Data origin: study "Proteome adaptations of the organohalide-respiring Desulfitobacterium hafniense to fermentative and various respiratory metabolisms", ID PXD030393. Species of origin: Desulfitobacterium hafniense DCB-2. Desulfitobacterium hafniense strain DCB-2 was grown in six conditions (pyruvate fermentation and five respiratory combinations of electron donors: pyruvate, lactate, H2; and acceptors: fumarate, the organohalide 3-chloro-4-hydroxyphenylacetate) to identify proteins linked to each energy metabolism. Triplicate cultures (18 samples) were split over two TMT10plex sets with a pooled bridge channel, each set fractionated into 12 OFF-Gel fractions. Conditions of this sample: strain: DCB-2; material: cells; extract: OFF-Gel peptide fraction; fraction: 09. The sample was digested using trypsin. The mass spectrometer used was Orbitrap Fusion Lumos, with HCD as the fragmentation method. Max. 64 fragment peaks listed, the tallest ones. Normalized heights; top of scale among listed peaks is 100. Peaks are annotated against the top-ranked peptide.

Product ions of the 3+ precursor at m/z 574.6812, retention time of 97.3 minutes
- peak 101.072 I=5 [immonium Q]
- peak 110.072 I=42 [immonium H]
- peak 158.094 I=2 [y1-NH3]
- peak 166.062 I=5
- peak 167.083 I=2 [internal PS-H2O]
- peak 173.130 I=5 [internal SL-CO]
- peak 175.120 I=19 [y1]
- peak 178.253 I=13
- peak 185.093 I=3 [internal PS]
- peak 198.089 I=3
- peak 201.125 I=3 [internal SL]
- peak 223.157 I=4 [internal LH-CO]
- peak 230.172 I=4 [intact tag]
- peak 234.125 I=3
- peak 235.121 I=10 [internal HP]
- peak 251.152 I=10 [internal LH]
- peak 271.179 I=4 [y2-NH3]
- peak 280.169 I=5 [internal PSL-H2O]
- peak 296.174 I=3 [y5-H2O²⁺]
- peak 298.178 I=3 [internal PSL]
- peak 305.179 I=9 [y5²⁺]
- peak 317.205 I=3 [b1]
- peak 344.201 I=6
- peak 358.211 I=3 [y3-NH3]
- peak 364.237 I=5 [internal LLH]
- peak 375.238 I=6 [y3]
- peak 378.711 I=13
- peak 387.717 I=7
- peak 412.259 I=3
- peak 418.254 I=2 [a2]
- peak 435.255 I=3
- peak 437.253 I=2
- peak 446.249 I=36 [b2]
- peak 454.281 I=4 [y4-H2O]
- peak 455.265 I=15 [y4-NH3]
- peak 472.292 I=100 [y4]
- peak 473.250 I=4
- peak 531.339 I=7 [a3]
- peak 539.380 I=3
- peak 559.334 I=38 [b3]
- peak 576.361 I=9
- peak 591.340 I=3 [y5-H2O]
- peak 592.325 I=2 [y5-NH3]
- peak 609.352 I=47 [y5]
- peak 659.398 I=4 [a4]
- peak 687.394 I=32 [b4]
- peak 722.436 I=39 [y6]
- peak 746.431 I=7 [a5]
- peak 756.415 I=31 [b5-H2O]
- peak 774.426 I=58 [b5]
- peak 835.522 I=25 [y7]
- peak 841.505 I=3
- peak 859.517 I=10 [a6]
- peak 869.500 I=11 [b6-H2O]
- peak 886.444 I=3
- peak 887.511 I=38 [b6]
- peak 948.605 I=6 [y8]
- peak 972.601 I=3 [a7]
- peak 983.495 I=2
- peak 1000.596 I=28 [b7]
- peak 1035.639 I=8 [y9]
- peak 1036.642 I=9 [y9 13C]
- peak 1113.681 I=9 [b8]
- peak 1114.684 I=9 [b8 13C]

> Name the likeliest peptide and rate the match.
(tmt)-SELQSLLLHPSLR (confidence 0.99)